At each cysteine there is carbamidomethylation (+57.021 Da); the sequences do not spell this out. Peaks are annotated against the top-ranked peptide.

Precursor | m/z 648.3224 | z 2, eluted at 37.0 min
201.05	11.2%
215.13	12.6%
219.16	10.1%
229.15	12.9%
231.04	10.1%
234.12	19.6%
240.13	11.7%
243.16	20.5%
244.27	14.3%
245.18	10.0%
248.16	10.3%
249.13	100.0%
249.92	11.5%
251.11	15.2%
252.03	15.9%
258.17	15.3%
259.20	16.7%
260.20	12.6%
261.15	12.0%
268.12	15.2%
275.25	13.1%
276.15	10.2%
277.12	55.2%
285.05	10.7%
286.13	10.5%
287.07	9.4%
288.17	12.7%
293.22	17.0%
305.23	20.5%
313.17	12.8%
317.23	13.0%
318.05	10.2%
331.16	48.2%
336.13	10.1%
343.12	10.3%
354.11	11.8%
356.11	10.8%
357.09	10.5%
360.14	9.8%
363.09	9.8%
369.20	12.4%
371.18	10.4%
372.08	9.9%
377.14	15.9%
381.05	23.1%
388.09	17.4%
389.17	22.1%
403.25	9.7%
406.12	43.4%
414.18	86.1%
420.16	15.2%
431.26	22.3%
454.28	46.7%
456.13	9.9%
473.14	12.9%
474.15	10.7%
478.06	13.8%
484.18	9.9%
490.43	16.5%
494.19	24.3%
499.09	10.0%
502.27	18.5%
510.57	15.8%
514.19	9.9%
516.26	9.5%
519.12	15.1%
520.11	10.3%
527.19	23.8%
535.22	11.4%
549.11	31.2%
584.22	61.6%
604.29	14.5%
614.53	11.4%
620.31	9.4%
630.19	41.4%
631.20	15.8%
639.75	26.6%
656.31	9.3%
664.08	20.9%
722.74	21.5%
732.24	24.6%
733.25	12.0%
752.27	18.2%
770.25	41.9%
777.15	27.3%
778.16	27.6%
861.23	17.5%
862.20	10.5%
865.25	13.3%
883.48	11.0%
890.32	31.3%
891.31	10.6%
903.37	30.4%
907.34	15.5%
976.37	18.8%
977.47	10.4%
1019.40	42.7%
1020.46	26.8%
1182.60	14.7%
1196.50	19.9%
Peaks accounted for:
  234.12 y2
  249.13 a2
  277.12 b2
  388.09 b3-18
  389.17 y7^2
  406.12 b3
  420.16 y4
  519.12 b4
  549.11 y5
  664.08 y6
  777.15 y7
  890.32 y8
  891.31 y8 isotope
  1019.40 y9
  1020.46 y9 isotope
Candidate: IYELLDEDASK
Match probability: 0.99
Other candidates: -
Elemental formula: C57H90N12O22; Bonds covered: 7 of 10; Protein's organism: Bacillus subtilis

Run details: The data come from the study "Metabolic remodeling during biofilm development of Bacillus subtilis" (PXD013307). Taxon: Bacillus subtilis subsp. subtilis NCIB 3610 = ATCC 6051 = DSM 10. Sample conditions: strain: NCIB 3610; material: pellicle biofilm cells; time: 28 h. Proteolysis: trypsin. Method used for fragmentation: HCD. Low-resolution MS/MS; allow 0.5 m/z on fragment masses.